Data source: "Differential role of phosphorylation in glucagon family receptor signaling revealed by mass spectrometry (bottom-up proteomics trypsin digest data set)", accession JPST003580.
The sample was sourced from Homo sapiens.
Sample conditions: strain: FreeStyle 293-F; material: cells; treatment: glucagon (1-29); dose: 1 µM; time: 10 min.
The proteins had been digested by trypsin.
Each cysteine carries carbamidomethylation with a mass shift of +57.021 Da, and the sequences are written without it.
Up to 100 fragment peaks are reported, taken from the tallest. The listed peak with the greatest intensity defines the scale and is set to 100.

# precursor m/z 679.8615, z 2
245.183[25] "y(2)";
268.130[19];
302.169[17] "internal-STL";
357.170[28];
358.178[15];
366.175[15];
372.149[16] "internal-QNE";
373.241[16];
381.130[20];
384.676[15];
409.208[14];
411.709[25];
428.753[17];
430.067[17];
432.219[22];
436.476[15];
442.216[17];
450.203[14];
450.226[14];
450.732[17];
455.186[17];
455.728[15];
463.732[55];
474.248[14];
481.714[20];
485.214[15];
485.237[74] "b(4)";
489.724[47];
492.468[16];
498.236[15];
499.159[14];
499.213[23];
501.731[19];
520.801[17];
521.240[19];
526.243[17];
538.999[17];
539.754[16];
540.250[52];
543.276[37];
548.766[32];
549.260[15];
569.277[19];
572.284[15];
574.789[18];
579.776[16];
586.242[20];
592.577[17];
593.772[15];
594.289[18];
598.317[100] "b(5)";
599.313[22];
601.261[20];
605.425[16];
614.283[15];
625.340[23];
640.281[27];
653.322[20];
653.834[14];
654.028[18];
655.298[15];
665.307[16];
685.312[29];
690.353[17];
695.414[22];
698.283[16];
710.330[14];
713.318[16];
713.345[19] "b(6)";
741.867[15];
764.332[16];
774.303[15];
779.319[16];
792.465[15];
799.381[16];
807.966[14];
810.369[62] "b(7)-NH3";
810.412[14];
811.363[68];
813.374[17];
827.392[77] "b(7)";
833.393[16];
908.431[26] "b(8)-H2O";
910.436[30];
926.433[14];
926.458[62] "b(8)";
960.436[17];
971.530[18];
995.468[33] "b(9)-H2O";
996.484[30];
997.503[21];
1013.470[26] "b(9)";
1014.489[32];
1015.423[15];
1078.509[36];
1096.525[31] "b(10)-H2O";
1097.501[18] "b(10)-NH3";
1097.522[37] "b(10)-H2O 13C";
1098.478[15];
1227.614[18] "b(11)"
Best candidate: LQNELDNVSTLL
Confidence in the match: 99%
Modified residues: none | Precursor error: -0.3 ppm | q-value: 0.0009 | Protein match: Myosin-10 (MYH10, P35580) | Protein positions: 1285-1296 | Taxon: Homo sapiens | Neutral mass: 1357.708 Da | Termini: one end was not made by the enzyme | Order not shown by the fragments: L1-E4